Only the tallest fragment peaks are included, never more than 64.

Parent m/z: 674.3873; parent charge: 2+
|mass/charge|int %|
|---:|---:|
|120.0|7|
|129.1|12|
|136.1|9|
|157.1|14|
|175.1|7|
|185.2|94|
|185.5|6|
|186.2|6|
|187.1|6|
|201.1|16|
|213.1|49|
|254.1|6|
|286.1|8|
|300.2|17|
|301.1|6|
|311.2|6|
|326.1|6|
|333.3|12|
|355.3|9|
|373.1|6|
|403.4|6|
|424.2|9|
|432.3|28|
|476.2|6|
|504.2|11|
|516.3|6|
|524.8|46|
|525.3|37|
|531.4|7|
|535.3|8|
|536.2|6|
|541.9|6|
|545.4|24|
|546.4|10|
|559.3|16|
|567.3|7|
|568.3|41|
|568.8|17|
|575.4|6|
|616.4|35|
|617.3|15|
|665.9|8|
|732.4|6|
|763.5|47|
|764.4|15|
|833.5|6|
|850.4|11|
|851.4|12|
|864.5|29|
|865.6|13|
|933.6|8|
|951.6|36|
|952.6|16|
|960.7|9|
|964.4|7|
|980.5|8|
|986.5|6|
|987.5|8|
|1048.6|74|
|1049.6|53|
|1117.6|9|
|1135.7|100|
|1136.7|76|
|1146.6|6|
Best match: VISPSTFAIVASR (99%)
Modified residues: none
Molecular formula: C61H102N16O18
Calculated monoisotopic mass: 1346.7558 Da
Precursor mass error: +3.1 ppm
Intensity explained: 76%
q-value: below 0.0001
Source protein: Diphthine synthase (Nmar_1297, A9A1L4)
Location: 192-204
Residues whose order the peaks leave open: V1-I2, A11-S12
Annotated peaks:
immonium F: 120.0
y1-H2O: 157.1
y1: 175.1
a2: 185.2
b2: 213.1
b3: 300.2
y3: 333.3
y4: 432.3
y9++: 476.2
y10++: 524.8
y5: 545.4
y5 M+1: 546.4
y11-H2O++: 559.3
b6-H2O: 567.3
y11++: 568.3
y6: 616.4
y6 M+1: 617.3
b7: 732.4
y7: 763.5
y7 M+1: 764.4
y8: 864.5
y8 M+1: 865.6
y9-H2O: 933.6
y9: 951.6
y9 M+1: 952.6
a10: 987.5
y10: 1048.6
y10 M+1: 1049.6
y11-H2O: 1117.6
y11: 1135.7
y11 M+1: 1136.7

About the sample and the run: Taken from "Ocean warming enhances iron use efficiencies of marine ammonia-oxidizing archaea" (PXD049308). Organism of origin: Nitrosopumilus maritimus SCM1. Conditions of this sample: strain: SCM1; material: whole cells; medium: trace metal clean medium with 1 mM ammonia. The sample was digested using trypsin. The peptides were measured on Orbitrap Fusion. Fragment masses are of low resolution, good to about 0.5 m/z.